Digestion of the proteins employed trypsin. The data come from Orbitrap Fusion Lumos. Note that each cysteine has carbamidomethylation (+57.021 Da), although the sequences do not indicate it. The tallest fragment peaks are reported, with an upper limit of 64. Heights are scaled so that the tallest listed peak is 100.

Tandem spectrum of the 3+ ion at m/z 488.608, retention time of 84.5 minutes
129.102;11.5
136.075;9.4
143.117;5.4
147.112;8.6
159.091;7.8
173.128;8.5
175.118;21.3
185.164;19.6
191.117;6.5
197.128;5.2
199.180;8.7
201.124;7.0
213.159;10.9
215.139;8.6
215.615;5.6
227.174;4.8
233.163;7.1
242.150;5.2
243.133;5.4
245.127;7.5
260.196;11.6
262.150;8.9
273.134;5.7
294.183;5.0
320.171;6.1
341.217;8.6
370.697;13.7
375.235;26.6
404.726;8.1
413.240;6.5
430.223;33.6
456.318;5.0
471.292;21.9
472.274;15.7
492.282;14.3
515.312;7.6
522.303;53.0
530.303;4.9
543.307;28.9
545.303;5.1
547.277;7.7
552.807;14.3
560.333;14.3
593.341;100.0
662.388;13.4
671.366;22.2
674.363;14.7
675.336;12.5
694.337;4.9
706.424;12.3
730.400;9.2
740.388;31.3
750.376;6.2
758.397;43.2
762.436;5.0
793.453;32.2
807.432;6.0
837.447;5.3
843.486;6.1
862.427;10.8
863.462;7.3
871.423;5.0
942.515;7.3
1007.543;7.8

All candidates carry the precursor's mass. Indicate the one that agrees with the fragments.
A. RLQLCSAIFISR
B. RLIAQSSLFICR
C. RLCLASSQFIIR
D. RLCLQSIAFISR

D (RLCLQSIAFISR). Matched b and y ion counts: 10 for A, 1 for B, 4 for C and 14 for D.

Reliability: confident
Explained peaks: y1+ +R at 175.118; y2+ +S at 262.150; y3+ +I at 375.235; y4+ +F at 522.303; y5+ +A at 593.341; y6+ +I at 706.424; y7+ +S at 793.453; b3+ +RLC at 430.223; b3++ at 215.615; b4+ +L at 543.307; b5+ +Q at 671.366; b6+ +S at 758.397; b8+ +IA at 942.515; b9++ +F at 545.303; y2-NH3+ at 245.127; b6-H2O+ at 740.388; b6-H2O++ at 370.697; a4+ at 515.312; a6+ at 730.400; int(SI-CO) at 173.128; int(SI) at 201.124; int(LQ) at 242.150